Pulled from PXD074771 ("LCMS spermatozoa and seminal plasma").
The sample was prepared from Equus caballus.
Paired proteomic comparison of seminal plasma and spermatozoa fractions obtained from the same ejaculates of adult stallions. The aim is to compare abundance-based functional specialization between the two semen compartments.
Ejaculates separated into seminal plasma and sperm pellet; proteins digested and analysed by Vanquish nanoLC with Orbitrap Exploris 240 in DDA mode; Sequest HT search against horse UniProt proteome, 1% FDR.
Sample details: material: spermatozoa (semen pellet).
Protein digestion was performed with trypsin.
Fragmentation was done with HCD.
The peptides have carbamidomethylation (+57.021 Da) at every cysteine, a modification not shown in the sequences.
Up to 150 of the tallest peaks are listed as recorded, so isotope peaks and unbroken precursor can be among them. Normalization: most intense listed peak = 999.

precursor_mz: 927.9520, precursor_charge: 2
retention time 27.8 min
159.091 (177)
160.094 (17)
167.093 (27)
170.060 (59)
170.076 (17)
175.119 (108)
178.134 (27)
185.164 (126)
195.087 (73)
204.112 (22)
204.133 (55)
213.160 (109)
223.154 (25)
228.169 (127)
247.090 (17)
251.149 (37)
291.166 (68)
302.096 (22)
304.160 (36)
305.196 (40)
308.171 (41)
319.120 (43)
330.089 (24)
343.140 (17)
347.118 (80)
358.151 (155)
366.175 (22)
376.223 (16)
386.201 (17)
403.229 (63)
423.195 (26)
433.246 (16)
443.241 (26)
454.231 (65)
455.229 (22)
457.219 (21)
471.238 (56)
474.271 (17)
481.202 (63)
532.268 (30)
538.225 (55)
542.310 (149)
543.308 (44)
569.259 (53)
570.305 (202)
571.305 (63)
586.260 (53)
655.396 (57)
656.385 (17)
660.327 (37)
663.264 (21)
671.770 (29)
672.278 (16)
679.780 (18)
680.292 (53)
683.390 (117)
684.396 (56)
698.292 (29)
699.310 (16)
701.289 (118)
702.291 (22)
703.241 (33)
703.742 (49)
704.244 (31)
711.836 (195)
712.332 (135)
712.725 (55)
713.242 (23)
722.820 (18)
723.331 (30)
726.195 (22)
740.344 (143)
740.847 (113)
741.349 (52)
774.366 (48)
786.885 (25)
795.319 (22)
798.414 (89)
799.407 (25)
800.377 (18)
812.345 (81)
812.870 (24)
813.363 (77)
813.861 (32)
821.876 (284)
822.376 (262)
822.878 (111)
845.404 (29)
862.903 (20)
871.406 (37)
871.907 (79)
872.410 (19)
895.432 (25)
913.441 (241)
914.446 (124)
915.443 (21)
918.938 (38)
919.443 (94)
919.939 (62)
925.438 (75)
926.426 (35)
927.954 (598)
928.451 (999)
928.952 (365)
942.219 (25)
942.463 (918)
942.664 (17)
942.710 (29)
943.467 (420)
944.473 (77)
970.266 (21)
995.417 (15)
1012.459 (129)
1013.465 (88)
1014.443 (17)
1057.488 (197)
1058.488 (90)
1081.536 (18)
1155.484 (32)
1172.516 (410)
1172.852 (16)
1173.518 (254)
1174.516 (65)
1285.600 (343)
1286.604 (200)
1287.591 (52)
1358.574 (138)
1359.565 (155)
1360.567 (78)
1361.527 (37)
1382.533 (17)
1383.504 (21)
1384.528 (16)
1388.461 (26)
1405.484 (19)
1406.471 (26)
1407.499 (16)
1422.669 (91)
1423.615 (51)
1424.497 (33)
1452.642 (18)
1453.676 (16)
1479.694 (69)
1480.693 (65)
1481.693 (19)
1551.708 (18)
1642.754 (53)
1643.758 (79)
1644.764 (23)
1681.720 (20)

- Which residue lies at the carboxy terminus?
  R = arginine.

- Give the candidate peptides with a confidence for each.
  #1 IVYGHLDDPANQEVER: 0.99

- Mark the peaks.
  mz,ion
928.451,p^2+ isotope
942.463,y8
927.954,p^2+
943.467,y8 isotope
1172.516,y10
928.952,p^2+ 2nd isotope
1285.600,y11
821.876,y14^2+
822.376,y14^2+ isotope
1173.518,y10 isotope
913.441,b8
570.305,b5
1286.604,y11 isotope
1057.488,y9
711.836,y12^2+
358.151,int(YGH)
542.310,a5
740.344,y13^2+
712.332,y12^2+ isotope
185.164,a2
914.446,b8 isotope
683.390,b6
740.847,y13^2+ isotope
822.878,y14^2+ 2nd isotope
213.160,b2
175.119,y1
919.443,p-NH3^2+
1422.669,y12
1058.488,y9 isotope
798.414,b7
1643.758,y14 isotope
813.363,y14-NH3^2+
944.473,y8 2nd isotope
925.438,y8-NH3
195.087,int(GH)
1479.694,y13
1174.516,y10 2nd isotope
1480.693,y13 isotope
403.229,y3
481.202,int(HLDD)
571.305,b5 isotope
919.939,p-NH3^2+ isotope
655.396,a6
684.396,b6 isotope
471.238,int(YGHL)
1642.754,y14
741.349,y13^2+ 2nd isotope
774.366,y6
543.308,a5 isotope
308.171,int(GHL)
918.938,p-H2O^2+
871.406,y15^2+
660.327,y5
251.149,int(HL)
304.160,y2
813.861,y14-NH3^2+ isotope
1155.484,y10-NH3
532.268,y4
845.404,y7
167.093,int(GH-CO)
423.195,int(GHLD)
895.432,b8-H2O
223.154,int(HL-CO)
812.870,y14-H2O^2+
1644.764,y14 2nd isotope
366.175,int(HLD)
457.219,b8^2+
915.443,b8 2nd isotope
862.903,y15-NH3^2+
1481.693,y13 2nd isotope
1081.536,b10
386.201,y3-NH3
376.223,b3
433.246,b4

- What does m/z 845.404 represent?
  m/z 845.404 is labelled y7, which refers to the last 7 residues (ANQEVER), charge 1+.